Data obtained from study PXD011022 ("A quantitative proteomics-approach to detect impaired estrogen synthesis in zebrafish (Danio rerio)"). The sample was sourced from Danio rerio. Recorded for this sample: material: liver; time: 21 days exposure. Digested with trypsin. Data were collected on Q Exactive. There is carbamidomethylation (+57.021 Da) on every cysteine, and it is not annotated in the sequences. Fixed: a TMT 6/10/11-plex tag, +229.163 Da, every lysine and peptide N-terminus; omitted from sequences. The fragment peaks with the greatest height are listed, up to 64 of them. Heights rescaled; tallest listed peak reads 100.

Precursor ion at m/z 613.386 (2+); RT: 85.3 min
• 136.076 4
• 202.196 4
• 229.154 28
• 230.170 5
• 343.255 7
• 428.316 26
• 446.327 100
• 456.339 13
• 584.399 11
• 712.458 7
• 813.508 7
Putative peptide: ILQQTALPL [99%]
Modifications: only the fixed ones | Calculated mass: 1224.7645 Da | Intensity explained: 37% | Bonds covered: 6 of 8 | Species: Danio rerio | Specificity: one end was not made by the enzyme
What each peak is:
• 136.076 4 <none>
• 202.196 4 <none>
• 229.154 28 <y2>
• 230.170 5 <whole tag>
• 343.255 7 <b1>
• 428.316 26 <none>
• 446.327 100 <none>
• 456.339 13 <b2>
• 584.399 11 <b3>
• 712.458 7 <b4>
• 813.508 7 <b5>